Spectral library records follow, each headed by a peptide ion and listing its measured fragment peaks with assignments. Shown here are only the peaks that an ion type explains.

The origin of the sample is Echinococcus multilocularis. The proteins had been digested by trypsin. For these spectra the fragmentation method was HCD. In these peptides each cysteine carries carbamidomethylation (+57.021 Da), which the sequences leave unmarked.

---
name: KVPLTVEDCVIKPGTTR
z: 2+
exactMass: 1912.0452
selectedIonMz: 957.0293
mz: [173.1286, 175.1186, 201.1237, 211.1442, 215.1396, 228.1714, 294.1819, 312.1918, 375.1329, 411.2626, 434.2377, 488.2181, 514.2636, 531.2892, 540.3033, 638.3189, 655.3315, 659.3845, 687.8644, 729.3740, 738.3792, 772.4688, 794.9148, 834.4386, 843.4489, 871.5414, 892.9730, 1031.5651, 1146.5938, 1275.6414, 1374.7058, 1475.7506, 1588.8499, 1685.9000]
rel_int: [43, 129, 34, 197, 33, 35, 149, 279, 76, 89, 36, 37, 33, 810, 91, 46, 94, 311, 33, 32, 165, 249, 55, 130, 999, 70, 73, 265, 237, 331, 189, 219, 40, 134]
annotation: ["int(TV-CO)", "y1", "int(TV)", "b2-NH3", "int(LT)", "b2", "int(PLT-H2O)", "int(PLT)", "int(DCV)", "int(VPLT)", "y4", "int(DCVI)", "y5-NH3", "y5", "int(PLTVE)", "y11++", "int(PLTVED)", "y6", "y12++", "y13-H2O++", "y13++", "y7", "y14++", "y15-H2O++", "y15++", "y8", "y16++", "y9", "y10", "y11", "y12", "y13", "y14", "y15"]
Posterior probability: 0.99

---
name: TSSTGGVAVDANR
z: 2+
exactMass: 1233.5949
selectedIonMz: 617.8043
mz: [112.0869, 158.0913, 159.0766, 161.0919, 171.0762, 175.1191, 189.0867, 216.0974, 258.1078, 272.1364, 289.1615, 315.1653, 359.1573, 360.1978, 475.2253, 574.2943, 645.3305, 744.3987, 801.4210, 858.4433, 959.4882, 1046.5251]
rel_int: [76, 71, 86, 471, 346, 430, 365, 56, 198, 76, 54, 55, 90, 508, 330, 298, 999, 187, 373, 677, 256, 193]
annotation: ["immonium R-NH3", "y1-NH3", "int(TG)", "a2", "b2-H2O", "y1", "b2", "int(TGG)", "b3-H2O", "y2-NH3", "y2", "int(TGGV)", "b4-H2O", "y3", "y4", "y5", "y6", "y7", "y8", "y9", "y10", "y11"]
Posterior probability: 0.99

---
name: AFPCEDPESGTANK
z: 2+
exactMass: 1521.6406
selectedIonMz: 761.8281
mz: [120.0810, 129.1024, 130.0865, 133.0432, 147.1128, 191.1179, 199.1080, 219.1139, 227.1026, 230.1154, 244.1292, 258.0907, 261.1557, 290.0791, 332.1919, 387.1352, 405.1066, 490.2621, 502.1601, 577.2964, 604.2507, 652.7744, 706.3388, 728.2574, 785.3829, 786.3695, 803.3895, 918.4166, 1029.4496, 1047.4574, 1207.4893, 1304.5375]
rel_int: [415, 296, 54, 61, 140, 398, 63, 90, 52, 97, 63, 563, 153, 82, 118, 181, 178, 102, 661, 213, 68, 823, 47, 53, 90, 75, 999, 229, 53, 323, 269, 152]
annotation: ["immonium F", "y1-H2O", "y1-NH3", "immonium C(cam)", "y1", "a2", "int(PE-CO)", "b2", "int(PE)", "int(GTA)", "y2-NH3", "int(PC)", "y2", "int(CE)", "y3", "int(PCE)", "int(CED)", "y5", "int(PCED)", "y6", "y11++", "y12++", "y7", "int(PCEDPE)", "y8-H2O", "y8-NH3", "y8", "y9", "y10-H2O", "y10", "y11", "y12"]
Posterior probability: 0.99

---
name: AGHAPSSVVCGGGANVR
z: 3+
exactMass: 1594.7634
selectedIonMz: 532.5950
mz: [110.0718, 133.0433, 175.1193, 266.1241, 309.1661, 337.1620, 371.2007, 395.6837, 516.2871, 573.3129, 590.2670, 608.2787, 630.3325, 689.3337, 707.3462, 790.3633, 806.4123, 889.4343]
rel_int: [429, 319, 314, 306, 115, 519, 89, 96, 128, 353, 213, 206, 999, 252, 372, 922, 122, 131]
annotation: ["immonium H", "immonium C(cam)", "y1", "b3", "a4", "b4", "y3-NH3", "y8++", "y5", "y6", "b7-H2O", "b7", "y7", "b8-H2O", "b8", "y8", "b9", "y9"]
Posterior probability: 0.99